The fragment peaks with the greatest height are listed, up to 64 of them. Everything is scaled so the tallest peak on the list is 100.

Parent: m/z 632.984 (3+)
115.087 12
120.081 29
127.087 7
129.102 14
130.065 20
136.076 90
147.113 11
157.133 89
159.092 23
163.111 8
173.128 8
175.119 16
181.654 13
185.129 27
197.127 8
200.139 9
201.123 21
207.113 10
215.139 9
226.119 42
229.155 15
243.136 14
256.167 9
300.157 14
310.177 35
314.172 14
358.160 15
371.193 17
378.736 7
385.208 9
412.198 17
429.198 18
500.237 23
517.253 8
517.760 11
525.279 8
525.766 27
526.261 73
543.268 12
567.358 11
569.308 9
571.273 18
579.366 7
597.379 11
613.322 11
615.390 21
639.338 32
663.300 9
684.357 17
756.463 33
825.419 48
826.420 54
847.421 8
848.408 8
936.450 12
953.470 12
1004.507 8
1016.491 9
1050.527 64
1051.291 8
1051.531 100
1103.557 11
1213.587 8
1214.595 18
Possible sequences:
1. AIADIEAYPQWISEYK, firm
Share of listed intensity explained: 55%; Bond coverage: 11 of 15; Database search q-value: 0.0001; Protein match: Conserved protein TB16.3 (TB16.3, O53519); Location: 21-36; Measured neutral mass: 1895.930 Da
Assignments: 129.102 is y1-H2O, 136.076 is imm. Y, 147.113 is y1, 157.133 is a2, 159.092 is imm. W, 173.128 is int(IS-CO), 185.129 is b2, 201.123 is int(IS), 215.139 is int(IE-CO), 226.119 is int(PQ), 243.136 is int(IE), 256.167 is b3, 300.157 is int(IAD), 310.177 is y2, 314.172 is int(IEA), 358.160 is int(DIE), 371.193 is b4, 412.198 is int(PQW), 429.198 is int(ADIE), 517.253 is y8-NH3²⁺, 525.279 is int(PQWI), 525.766 is y8²⁺, 613.322 is b6, 639.338 is y5, 684.357 is b7, 825.419 is y6, 847.421 is b8, 848.408 is y14-NH3²⁺, 936.450 is y7-NH3, 953.470 is y7, 1050.527 is y8, 1213.587 is y9

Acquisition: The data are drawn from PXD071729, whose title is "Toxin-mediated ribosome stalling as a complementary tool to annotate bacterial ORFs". Organism of origin: Mycobacterium tuberculosis H37Rv. Proteins were subjected to digestion with trypsin. Spectra from Orbitrap Eclipse.